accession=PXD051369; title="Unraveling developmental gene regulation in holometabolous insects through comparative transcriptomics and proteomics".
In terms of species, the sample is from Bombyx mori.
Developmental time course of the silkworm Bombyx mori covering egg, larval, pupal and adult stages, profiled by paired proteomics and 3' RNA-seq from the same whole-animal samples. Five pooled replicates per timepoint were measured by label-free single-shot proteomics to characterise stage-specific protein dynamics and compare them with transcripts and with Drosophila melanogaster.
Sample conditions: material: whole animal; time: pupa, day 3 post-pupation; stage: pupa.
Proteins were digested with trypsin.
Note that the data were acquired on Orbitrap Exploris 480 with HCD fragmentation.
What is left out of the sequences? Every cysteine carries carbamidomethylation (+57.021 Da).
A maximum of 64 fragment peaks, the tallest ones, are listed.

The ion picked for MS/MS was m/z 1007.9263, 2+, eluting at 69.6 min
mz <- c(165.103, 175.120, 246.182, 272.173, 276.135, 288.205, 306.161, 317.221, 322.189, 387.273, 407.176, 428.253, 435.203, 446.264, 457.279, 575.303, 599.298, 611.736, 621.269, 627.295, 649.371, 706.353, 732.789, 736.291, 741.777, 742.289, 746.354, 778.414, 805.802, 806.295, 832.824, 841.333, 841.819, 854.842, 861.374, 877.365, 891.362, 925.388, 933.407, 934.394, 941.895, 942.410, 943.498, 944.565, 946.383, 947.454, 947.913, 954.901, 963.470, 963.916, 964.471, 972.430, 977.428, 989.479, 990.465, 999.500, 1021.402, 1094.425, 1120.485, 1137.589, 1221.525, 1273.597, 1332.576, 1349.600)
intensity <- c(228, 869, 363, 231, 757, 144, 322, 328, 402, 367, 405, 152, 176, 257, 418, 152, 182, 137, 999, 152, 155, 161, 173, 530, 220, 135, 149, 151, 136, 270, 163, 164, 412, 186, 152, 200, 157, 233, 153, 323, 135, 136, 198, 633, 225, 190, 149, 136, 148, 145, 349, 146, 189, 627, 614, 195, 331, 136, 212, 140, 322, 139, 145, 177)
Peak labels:
ion	m/z
b2	276.14
y4	457.28
b3	407.18
y2	246.18
y8	1021.40
y15^2	934.39
y10	1221.53
y15-H2O^2	925.39
y9	1120.49
b7-H2O	877.37
b8-NH3	977.43
y11	1349.60
y7	861.37
y6	746.35
y11-NH3	1332.58
Leading candidate: FQMMQQTVCDECPNVK - 0.99
Elemental formula: C82H131N23O28S4 | Monoisotopic mass: 2013.8417 Da | Cleavages seen: 11 of 15 | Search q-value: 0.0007 | Organism: Bombyx mori | Measured neutral mass: 2013.838 Da